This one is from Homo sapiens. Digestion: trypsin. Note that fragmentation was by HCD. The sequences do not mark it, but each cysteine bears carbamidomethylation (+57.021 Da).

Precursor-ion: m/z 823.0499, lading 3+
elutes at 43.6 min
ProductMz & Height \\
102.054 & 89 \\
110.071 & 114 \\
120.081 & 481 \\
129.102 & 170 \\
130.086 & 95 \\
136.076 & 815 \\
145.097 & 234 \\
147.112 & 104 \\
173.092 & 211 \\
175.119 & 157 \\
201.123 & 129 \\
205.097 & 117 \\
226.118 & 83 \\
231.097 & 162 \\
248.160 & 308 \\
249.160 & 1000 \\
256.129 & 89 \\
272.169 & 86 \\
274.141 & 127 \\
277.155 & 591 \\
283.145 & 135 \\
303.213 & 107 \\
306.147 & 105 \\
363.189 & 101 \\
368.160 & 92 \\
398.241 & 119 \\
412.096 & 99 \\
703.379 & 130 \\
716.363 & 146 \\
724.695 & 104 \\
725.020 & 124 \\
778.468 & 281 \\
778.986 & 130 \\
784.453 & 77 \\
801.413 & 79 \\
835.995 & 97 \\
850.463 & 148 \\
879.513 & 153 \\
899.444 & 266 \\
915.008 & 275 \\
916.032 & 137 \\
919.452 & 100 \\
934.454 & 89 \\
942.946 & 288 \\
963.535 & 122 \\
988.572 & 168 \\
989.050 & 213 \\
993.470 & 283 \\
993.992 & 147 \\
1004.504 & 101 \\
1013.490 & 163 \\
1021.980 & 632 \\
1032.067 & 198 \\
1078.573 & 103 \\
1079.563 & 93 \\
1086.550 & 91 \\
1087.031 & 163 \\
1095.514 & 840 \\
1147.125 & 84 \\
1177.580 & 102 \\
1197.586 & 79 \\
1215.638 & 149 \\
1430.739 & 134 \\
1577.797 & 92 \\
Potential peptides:
1. LYFGTSGYFSQHDLFSSPEKR at M+1 (90%)
Calculated monoisotopic mass: 2465.1652 Da; Cleavages seen: 10 of 20; Neutral mass: 2466.128 Da (M+1 peak); Residues whose order the peaks leave open: L1-Y2, G7-Y8, F9-D13, L14-F15, S16-E19
Ions assigned: 249.160 = a2; 1095.514 = y19 2+; 136.076 = imm Y; 1021.980 = y18 2+; 277.155 = b2; 120.081 = imm F; 942.946 = y16 2+; 993.470 = y17 2+; 899.444 = y15 2+; 175.119 = y1; 703.379 = y6; 963.535 = y8; 205.097 = internal FG; 110.071 = imm H; 303.213 = y2; 306.147 = internal FGT; 1577.797 = y13; 368.160 = internal YFG; 102.054 = imm E; 1197.586 = y10-H2O